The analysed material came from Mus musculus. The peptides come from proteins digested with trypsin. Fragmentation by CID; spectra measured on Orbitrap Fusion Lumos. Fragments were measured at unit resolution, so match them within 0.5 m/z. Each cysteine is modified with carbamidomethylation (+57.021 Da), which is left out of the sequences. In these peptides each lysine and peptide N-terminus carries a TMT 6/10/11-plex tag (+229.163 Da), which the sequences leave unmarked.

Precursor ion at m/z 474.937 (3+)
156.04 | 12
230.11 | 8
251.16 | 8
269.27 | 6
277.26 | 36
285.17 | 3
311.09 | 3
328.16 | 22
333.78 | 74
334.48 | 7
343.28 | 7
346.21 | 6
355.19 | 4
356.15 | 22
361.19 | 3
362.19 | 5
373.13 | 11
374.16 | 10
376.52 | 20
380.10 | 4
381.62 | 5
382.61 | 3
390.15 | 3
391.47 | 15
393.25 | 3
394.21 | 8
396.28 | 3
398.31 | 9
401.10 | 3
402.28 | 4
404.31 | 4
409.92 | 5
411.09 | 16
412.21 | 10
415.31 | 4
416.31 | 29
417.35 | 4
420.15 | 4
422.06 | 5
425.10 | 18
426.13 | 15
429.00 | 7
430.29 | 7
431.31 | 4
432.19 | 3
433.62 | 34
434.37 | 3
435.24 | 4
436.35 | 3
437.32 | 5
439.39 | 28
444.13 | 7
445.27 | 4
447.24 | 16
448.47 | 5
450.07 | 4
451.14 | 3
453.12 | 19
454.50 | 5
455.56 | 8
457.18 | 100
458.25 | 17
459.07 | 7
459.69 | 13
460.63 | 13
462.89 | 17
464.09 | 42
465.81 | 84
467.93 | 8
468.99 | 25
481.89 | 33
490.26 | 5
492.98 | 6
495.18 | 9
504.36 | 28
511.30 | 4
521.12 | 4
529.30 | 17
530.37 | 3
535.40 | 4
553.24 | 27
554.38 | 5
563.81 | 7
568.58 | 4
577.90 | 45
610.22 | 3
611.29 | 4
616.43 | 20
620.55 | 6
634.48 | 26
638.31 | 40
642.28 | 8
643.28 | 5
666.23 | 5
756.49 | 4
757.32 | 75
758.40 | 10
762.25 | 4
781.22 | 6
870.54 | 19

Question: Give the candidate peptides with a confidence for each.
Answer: {"IEGLDIHFIH": 0.99}

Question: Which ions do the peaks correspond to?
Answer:
156.04 y1
251.16 y2-H2O
269.27 y2
277.26 y4²⁺
333.78 y5²⁺
343.28 b1
391.47 y6²⁺
416.31 y3
417.35 y3+i
468.99 precursor-H2O³⁺
504.36 b7²⁺
529.30 b3
530.37 b3+i
553.24 y4
554.38 y4+i
577.90 b8²⁺
634.48 b9²⁺
642.28 b4
757.32 b5
758.40 b5+i
870.54 b6